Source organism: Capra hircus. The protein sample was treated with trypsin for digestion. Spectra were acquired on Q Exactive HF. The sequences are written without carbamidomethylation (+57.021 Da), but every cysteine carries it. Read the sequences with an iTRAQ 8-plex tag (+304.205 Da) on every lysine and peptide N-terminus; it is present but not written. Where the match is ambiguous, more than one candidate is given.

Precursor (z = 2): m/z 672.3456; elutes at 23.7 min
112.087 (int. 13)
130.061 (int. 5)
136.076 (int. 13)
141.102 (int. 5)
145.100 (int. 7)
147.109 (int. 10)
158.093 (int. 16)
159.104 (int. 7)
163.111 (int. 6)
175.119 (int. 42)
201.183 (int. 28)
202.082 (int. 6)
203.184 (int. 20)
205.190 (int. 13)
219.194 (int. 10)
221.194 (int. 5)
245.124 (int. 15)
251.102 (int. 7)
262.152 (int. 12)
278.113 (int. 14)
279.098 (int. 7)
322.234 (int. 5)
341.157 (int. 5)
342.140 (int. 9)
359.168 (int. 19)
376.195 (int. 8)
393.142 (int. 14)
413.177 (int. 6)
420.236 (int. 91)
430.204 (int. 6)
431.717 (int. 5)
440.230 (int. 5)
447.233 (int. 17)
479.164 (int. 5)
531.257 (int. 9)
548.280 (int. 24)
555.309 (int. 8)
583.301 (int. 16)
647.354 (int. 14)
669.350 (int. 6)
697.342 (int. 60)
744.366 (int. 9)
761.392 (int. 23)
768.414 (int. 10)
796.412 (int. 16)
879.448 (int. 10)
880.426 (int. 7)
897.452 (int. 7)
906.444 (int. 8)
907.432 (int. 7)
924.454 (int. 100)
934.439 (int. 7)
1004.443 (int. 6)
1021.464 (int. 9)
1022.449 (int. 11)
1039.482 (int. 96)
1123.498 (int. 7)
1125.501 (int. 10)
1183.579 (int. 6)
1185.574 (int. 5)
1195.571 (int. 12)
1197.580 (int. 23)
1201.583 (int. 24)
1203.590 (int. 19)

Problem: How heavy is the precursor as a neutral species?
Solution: Computed: 1342.677 Da. Method: (m/z − 1.00728) × 2.

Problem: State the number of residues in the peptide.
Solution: Peptide length = 9 residues.

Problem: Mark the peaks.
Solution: R-NH3 immonium = 112.087 | Y immonium = 136.076 | y1-NH3 = 158.093 | y1 = 175.119 | int(NS) = 202.082 | y2-NH3 = 245.124 | y2 = 262.152 | int(YN) = 278.113 | y3-NH3 = 359.168 | y3 = 376.195 | b1 = 420.236 | y4-NH3 = 430.204 | y4 = 447.233 | y5-NH3 = 531.257 | y5 = 548.280 | a2 = 555.309 | b2 = 583.301 | y6 = 647.354 | a3 = 669.350 | b3 = 697.342 | y7-NH3 = 744.366 | y7 = 761.392 | b4 = 796.412 | b5-H2O = 879.448 | b5-NH3 = 880.426 | b5 = 897.452 | y8-H2O = 906.444 | y8-NH3 = 907.432 | y8 = 924.454

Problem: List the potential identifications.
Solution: DYNVTANSR (99%)